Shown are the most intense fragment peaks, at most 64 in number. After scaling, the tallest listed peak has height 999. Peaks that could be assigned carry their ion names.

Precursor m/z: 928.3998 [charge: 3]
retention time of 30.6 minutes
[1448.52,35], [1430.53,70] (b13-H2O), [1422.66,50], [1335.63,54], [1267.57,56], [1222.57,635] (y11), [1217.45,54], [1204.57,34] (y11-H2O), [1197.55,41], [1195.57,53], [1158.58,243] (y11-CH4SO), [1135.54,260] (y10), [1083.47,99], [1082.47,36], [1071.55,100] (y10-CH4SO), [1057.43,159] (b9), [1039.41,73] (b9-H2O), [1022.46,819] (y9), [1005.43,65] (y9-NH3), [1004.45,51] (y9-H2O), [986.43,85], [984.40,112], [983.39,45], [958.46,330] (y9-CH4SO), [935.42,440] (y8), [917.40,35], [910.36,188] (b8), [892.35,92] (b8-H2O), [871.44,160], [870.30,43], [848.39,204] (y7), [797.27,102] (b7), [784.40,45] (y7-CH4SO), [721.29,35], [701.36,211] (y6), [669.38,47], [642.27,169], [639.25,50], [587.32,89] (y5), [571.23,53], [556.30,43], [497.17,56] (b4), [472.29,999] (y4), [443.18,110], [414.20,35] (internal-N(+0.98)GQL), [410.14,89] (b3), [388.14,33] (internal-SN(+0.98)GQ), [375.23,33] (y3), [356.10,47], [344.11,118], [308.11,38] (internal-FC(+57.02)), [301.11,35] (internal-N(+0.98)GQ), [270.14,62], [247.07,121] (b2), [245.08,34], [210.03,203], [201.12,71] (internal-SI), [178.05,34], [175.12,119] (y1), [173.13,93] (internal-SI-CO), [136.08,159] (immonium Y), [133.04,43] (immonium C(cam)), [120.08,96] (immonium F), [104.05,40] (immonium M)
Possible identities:
1) MDYSN(+0.98)GQLFC(+57.02)GSSISLSSM(+15.99)NDPSLR (probable, 90%)
Mass error: -3.9 ppm; Explained intensity: 76%; Protein match: Choice-of-anchor A domain-containing protein (ACA1_164810, L8GRM4); Taxon: Acanthamoeba castellanii; Precursor neutral mass: 2782.178 Da

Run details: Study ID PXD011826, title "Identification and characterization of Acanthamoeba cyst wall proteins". The sample originates from Acanthamoeba castellanii str. Neff. The sample: strain: Neff; material: purified mature cyst walls. Protease: trypsin.